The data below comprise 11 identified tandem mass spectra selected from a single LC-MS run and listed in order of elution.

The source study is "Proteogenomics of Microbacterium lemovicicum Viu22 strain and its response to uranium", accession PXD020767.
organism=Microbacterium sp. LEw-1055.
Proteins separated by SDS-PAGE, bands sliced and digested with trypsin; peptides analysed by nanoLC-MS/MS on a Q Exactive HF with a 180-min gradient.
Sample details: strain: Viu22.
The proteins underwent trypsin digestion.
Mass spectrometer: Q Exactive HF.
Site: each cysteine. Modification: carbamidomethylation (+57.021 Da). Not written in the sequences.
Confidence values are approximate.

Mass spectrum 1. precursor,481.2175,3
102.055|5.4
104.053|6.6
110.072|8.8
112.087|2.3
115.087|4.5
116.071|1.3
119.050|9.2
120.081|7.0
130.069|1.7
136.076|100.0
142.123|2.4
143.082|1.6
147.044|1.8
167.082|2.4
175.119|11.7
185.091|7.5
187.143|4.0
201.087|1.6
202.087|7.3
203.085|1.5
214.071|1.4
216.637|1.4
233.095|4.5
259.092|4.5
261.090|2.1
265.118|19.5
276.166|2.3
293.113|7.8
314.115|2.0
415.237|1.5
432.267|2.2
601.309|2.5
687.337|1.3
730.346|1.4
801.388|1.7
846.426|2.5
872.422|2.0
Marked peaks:
- 102.055: imm(E)
- 104.053: imm(M)
- 112.087: imm(R-17)
- 115.087: int(AA-28)
- 136.076: imm(Y)
- 143.082: int(AA)
- 175.119: y1
- 201.087: int(AE)
- 203.085: int(MA)
- 216.637: y3^2
- 233.095: int(EM-28)
- 259.092: int(EE)
- 261.090: int(EM)
- 265.118: a2
- 276.166: y2
- 293.113: b2
- 415.237: y3-17
- 432.267: y3
- 601.309: y5-17
- 730.346: y6-17
- 801.388: y7-17
- 872.422: y8-17
Proposed sequence: YEEMAAEADRTR
Match probability: 90%
Also possible: none
Theoretical neutral mass: 1440.6303 Da | Residues the ladder does not order: Y1-E2, E3-D9

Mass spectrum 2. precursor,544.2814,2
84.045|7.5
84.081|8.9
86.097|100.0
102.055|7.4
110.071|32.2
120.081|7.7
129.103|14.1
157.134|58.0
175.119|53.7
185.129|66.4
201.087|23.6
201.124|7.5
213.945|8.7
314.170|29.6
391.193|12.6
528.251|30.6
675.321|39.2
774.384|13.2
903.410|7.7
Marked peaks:
- 84.045: imm(E-18)
- 86.097: imm(L/I)
- 102.055: imm(E)
- 110.071: imm(H)
- 120.081: imm(F)
- 157.134: a2
- 175.119: y1
- 185.129: b2
- 201.087: int(AE)
- 314.170: b3
- 391.193: y3
- 528.251: y4
- 675.321: y5
- 774.384: y6
Proposed sequence: LAEVFHSER
Match probability: 99%
Also possible: none
Theoretical neutral mass: 1086.5458 Da | Residues the ladder does not order: L1-A2, S7-E8

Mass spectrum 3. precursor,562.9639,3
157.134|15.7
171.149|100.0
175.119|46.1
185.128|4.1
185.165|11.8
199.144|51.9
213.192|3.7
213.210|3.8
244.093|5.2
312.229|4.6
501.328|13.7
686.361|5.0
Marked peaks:
- 157.134: int(IA-28)
- 171.149: a2
- 175.119: y1
- 185.128: int(IA)
- 199.144: b2
- 244.093: int(EN)
- 312.229: b3
- 501.328: y4
- 686.361: y6-17
Proposed sequence: VVIAGDENSVSDAVRR
Match probability: 90%
Also possible: none
Theoretical neutral mass: 1685.8697 Da | Residues the ladder does not order: A4-D12, A13-R15

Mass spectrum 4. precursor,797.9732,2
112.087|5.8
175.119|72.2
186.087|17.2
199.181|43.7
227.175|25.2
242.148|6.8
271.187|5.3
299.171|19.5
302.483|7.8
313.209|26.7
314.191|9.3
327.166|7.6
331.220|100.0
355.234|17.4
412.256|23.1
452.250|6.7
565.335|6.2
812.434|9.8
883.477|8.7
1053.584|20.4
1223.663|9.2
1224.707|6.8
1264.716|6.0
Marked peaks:
- 112.087: imm(R-17)
- 175.119: y1
- 186.087: int(QG)
- 199.181: a2
- 227.175: b2
- 242.148: int(IQ)
- 299.171: int(IQG)
- 313.209: y2-18
- 314.191: y2-17
- 331.220: y2
- 355.234: b3
- 412.256: b4
- 565.335: b6-17
- 812.434: y7-17
- 883.477: y8-17
- 1053.584: y10-17
- 1264.716: b13
Proposed sequence: LIQGLGLAGVQVDRR
Match probability: 90%
Also possible: none
Theoretical neutral mass: 1593.9315 Da | Residues the ladder does not order: L5-D13

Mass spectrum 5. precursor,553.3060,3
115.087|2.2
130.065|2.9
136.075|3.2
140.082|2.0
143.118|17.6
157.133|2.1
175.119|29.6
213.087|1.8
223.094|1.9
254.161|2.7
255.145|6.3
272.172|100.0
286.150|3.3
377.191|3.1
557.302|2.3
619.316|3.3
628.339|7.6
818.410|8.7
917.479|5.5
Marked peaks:
- 175.119: y1
- 213.087: int(DP)
- 254.161: y2-18
- 255.145: y2-17
- 272.172: y2
- 377.191: int(PAAH)
- 557.302: y5
- 619.316: int(PAAHLE)
- 628.339: y6
- 917.479: b9
Proposed sequence: VPAAHLEQALAGLDPR
Match probability: 90%
Also possible: none
Theoretical neutral mass: 1656.8948 Da | Residues the ladder does not order: V1-A9, G12-D14

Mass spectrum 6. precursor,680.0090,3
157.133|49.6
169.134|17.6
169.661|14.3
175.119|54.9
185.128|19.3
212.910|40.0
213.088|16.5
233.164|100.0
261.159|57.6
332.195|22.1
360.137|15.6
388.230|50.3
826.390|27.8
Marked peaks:
- 157.133: int(AL-28)
- 175.119: y1
- 185.128: int(AL)
- 233.164: a2
- 261.159: b2
- 332.195: b3
- 360.137: int(ETE)
- 388.230: y3
- 826.390: y6
Proposed sequence: IFALETEIASHHWDNVR
Match probability: 90%
Also possible: none
Theoretical neutral mass: 2037.0068 Da | Residues the ladder does not order: I1-F2, L4-H11, H12-D14, N15-V16

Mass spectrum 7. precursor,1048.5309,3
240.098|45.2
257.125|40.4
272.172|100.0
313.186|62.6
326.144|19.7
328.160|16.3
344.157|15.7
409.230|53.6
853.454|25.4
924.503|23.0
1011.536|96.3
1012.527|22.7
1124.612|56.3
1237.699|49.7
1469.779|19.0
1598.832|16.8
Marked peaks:
- 257.125: int(QQ)
- 272.172: y2
- 313.186: b3
- 326.144: int(QQS-18)
- 328.160: int(AQQ)
- 344.157: int(QQS)
- 409.230: y3
- 853.454: y8
- 924.503: y9
- 1011.536: y10
- 1124.612: y11
- 1237.699: y12
- 1469.779: y14
- 1598.832: y15
Proposed sequence: LAQQSQGAVAAYLDEETMLLSATSAGKHPR
Match probability: 90%
Also possible: none
Theoretical neutral mass: 3142.5717 Da | Residues the ladder does not order: L1-Q3, Q4-E15, T17-M18, T23-K27, P29-R30

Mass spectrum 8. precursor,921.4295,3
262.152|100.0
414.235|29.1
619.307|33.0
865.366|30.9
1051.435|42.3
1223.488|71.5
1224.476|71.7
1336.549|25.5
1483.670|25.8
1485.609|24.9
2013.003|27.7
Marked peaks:
- 262.152: y2
- 414.235: b4
- 619.307: y5
- 865.366: y7
- 1051.435: y9
- 1223.488: y11
- 1336.549: y12
Proposed sequence: GIKDVADSHVWAFLGDGEMDEVESR
Match probability: 90%
Also possible: none
Theoretical neutral mass: 2761.2654 Da | Residues the ladder does not order: G1-D4, V5-F13, G15-D16, G17-E18, M19-D20, E21-E23, S24-R25

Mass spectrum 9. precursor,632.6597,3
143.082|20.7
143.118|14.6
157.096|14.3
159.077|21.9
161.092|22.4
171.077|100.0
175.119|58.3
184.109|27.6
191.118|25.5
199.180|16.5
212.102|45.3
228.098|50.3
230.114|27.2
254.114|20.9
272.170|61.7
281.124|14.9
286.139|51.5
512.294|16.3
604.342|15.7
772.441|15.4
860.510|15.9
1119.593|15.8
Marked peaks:
- 159.077: int(SA)
- 175.119: y1
- 212.102: b3-18
- 230.114: b3
- 272.170: y2
- 286.139: int(AVD)
- 512.294: y4-17
- 772.441: y6-17
- 860.510: y7
- 1119.593: y9-17
Proposed sequence: GATSSAVDAFEAFLTRPR
Match probability: 90%
Also possible: none
Theoretical neutral mass: 1894.9537 Da | Residues the ladder does not order: G1-T3, S4-E11, A12-R16

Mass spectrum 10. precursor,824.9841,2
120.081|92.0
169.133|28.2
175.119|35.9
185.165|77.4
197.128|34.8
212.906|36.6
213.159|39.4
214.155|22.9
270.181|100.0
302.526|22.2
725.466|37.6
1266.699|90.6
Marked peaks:
- 169.133: int(VP-28)
- 175.119: y1
- 185.165: a2
- 197.128: int(VP)
- 213.159: b2
- 270.181: b3
- 725.466: y7
- 1266.699: y12
Proposed sequence: VIGIPSEIDGAVPLLR
Match probability: 90%
Also possible: none
Theoretical neutral mass: 1647.9560 Da | Residues the ladder does not order: V1-I2, P5-D9, G10-L15

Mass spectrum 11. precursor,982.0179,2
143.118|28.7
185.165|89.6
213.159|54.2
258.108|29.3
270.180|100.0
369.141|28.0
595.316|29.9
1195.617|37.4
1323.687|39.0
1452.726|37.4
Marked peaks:
- 185.165: a2
- 213.159: b2
- 258.108: int(QE)
- 270.180: b3
- 595.316: y5
- 1195.617: y10
- 1323.687: y11
- 1452.726: y12
Proposed sequence: LVGLQEQMLQDLGLSYR
Match probability: 90%
Also possible: none
Theoretical neutral mass: 1962.0244 Da | Residues the ladder does not order: L1-V2, L4-Q5, M8-L12, G13-R17